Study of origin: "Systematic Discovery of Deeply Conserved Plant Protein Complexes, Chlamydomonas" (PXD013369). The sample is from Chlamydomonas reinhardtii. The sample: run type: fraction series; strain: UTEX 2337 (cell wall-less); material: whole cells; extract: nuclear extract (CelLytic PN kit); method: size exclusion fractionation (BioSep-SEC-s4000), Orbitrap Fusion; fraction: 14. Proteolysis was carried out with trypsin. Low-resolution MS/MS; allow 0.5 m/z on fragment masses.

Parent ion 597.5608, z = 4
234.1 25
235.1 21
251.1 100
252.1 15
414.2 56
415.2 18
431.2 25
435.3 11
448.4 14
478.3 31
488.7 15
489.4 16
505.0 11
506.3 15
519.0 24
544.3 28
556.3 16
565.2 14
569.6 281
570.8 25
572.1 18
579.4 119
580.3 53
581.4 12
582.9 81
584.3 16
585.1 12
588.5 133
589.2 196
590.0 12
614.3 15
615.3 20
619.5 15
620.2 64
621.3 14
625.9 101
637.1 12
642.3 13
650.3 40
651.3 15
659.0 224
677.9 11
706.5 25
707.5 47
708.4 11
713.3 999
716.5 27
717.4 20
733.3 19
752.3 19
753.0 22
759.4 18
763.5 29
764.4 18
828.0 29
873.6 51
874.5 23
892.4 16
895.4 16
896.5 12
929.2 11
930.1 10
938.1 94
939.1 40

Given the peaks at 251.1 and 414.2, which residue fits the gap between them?
The step is 163.1; tyrosine (Y) has residue mass 163.1 and matches it.

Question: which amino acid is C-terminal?
Arginine, R.

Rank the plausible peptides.
LHYVEGGQAGNREDKINAFIR - 99%

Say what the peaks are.
251.1: b2 | 414.2: b3 | 415.2: b3 13C | 431.2: y7++ | 582.9: y16+++ | 620.2: y5 | 621.3: y5 13C | 625.9: y17+++ | 659.0: y18+++ | 706.5: b13++ | 713.3: y19+++ | 828.0: b15++ | 873.6: y16++ | 938.1: y17++

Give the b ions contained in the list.
b2, b3, b13 and b15.

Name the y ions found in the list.
y5, y7, y16, y17, y18 and y19.

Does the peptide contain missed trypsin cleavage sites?
missed=2; after R12 and K15.